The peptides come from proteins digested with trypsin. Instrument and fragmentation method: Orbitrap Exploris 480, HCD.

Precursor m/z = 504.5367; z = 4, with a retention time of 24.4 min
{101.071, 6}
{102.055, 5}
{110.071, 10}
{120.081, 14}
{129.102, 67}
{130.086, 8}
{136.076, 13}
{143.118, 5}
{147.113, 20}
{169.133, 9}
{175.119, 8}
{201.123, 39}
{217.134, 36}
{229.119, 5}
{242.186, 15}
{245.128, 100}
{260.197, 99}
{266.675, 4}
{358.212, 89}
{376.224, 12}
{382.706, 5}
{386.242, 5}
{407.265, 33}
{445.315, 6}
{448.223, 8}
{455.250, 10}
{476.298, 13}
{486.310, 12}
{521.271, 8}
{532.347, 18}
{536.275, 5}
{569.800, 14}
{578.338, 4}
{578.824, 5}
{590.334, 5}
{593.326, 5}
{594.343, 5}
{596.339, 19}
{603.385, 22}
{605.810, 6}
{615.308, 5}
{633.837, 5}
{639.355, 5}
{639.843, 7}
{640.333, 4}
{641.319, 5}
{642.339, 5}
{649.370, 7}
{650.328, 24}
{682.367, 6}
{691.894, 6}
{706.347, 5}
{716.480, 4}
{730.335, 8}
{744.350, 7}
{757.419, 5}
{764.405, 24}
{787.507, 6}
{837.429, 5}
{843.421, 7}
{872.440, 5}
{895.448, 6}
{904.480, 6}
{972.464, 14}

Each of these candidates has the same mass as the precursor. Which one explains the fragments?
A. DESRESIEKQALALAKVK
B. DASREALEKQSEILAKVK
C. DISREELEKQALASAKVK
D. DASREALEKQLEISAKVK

Candidate C.

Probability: 99%
Interpreted peaks: [(101.071, "imm. Q"), (102.055, "imm. E"), (129.102, "y1-H2O"), (130.086, "y1-NH3"), (147.113, "y1"), (201.123, "a2"), (229.119, "b2"), (266.675, "y5^2+"), (386.242, "internal SAKV"), (445.315, "y4"), (532.347, "y5"), (578.338, "y11-NH3^2+"), (596.339, "y16^3+"), (603.385, "y6"), (605.810, "b10-H2O^2+"), (641.319, "b11-H2O^2+"), (650.328, "b11^2+"), (716.480, "y7"), (730.335, "b6"), (787.507, "y8"), (843.421, "b7"), (972.464, "b8")]